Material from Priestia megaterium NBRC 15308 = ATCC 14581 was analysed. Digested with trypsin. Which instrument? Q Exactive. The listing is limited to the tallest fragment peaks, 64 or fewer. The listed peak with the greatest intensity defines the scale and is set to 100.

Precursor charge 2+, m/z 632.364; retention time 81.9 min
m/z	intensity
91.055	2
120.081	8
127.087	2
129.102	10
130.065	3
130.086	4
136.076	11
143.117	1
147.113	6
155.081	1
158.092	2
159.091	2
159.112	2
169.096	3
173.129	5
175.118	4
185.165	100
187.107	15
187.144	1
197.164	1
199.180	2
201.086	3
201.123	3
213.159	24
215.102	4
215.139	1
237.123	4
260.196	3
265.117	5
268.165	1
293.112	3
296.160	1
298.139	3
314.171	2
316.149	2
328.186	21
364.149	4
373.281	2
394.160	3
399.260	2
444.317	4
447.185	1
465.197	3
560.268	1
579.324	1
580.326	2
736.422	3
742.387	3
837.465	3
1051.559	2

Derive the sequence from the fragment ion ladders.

The precursor at m/z 632.364, charge 2+, has a neutral mass of 1262.713 Da.

y ions, from the C-terminus, starting at water plus a proton (19.018):
y1 147.113: +128.095 = K
y2 260.196: +113.083 = L/I
y3 373.281: +113.085 = L/I
y4 444.317: +71.036 = A
y6 736.422: +292.105 = tentatively E + Y, order unknown
y7 837.465: +101.043 = T
y9 1051.559: +214.094 = tentatively D + V, order unknown
Final y -> MH+: 212.16 = tentatively L/I + V, order unknown

Here is the b series, read from the N-terminus and starting from a proton (1.007):
b2 213.159: +212.152 = tentatively L/I + V, order unknown
b3 328.186: +115.027 = D

b 328.186 plus y 837.465 differs from the neutral mass plus two protons by 99.08 = V

These steps get as far as [212.152 Da]DVT[292.105 Da]ALLK, leaving the gaps open. Any L could be I.

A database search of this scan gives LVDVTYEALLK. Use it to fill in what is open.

LV accounts for the 212.152 gap (calc. 212.152).
YE accounts for the 292.105 gap (calc. 292.106).
Whole peptide: calculated 1262.712 Da, measured 1262.713.

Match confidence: almost certain
Fragment matches: 129.10 is y1-H2O, 130.09 is y1-NH3, 136.08 is immonium Y, 147.11 is y1, 173.13 is int. VT-CO, 185.17 is a2, 187.11 is int. VD-CO, 201.09 is int. EA, 201.12 is int. VT, 213.16 is b2, 215.10 is int. VD, 237.12 is int. TY-CO, 260.20 is y2, 265.12 is int. TY, 293.11 is int. YE, 298.14 is int. DVT-H2O, 314.17 is int. VDV, 316.15 is int. DVT, 328.19 is b3, 364.15 is int. YEA, 373.28 is y3, 394.16 is int. TYE, 444.32 is y4, 465.20 is int. TYEA, 736.42 is y6, 837.47 is y7, 1051.56 is y9